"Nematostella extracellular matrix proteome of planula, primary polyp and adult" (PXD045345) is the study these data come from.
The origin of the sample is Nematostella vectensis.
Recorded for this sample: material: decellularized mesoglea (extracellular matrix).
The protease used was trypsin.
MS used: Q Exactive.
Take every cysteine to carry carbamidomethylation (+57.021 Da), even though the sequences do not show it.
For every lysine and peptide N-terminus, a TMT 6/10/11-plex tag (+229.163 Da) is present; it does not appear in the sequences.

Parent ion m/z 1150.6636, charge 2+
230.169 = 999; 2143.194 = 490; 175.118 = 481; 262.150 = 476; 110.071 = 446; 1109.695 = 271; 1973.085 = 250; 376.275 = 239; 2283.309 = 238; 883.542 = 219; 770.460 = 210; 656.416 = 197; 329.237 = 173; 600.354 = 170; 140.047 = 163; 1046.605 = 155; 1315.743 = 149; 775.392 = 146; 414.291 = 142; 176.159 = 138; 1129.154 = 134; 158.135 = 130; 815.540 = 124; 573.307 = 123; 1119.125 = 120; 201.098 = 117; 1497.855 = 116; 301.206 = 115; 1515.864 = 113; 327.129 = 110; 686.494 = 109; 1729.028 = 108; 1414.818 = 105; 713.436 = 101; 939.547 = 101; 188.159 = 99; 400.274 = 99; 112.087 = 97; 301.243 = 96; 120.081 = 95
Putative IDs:
  VKELEEEVTLVGNNLR	99%
Modified residues: only the fixed ones; Theoretical neutral mass: 2299.3153 Da; Mass error: -1.2 ppm; Explained intensity: 34%; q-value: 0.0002; Source protein: Tropomyosin (NEMVEDRAFT_v1g237239, Q6S5G5); Position in protein: 148-163; Protein's organism: Nematostella vectensis; Measured neutral mass: 2299.313 Da
Matched peaks:
230.169 = 999 "cleaved tag"; 2143.194 = 490 "?"; 175.118 = 481 "y1"; 262.150 = 476 "?"; 110.071 = 446 "?"; 1109.695 = 271 "?"; 1973.085 = 250 "?"; 376.275 = 239 "?"; 2283.309 = 238 "?"; 883.542 = 219 "?"; 770.460 = 210 "?"; 656.416 = 197 "?"; 329.237 = 173 "b1"; 600.354 = 170 "?"; 140.047 = 163 "?"; 1046.605 = 155 "?"; 1315.743 = 149 "b7"; 775.392 = 146 "?"; 414.291 = 142 "?"; 176.159 = 138 "?"; 1129.154 = 134 "?"; 158.135 = 130 "?"; 815.540 = 124 "b3"; 573.307 = 123 "y5"; 1119.125 = 120 "?"; 201.098 = 117 "?"; 1497.855 = 116 "b9-H2O"; 301.206 = 115 "?"; 1515.864 = 113 "b9"; 327.129 = 110 "?"; 686.494 = 109 "b2"; 1729.028 = 108 "?"; 1414.818 = 105 "b8"; 713.436 = 101 "?"; 939.547 = 101 "?"; 188.159 = 99 "?"; 400.274 = 99 "?"; 112.087 = 97 "imm(R-NH3)"; 301.243 = 96 "a1"; 120.081 = 95 "?"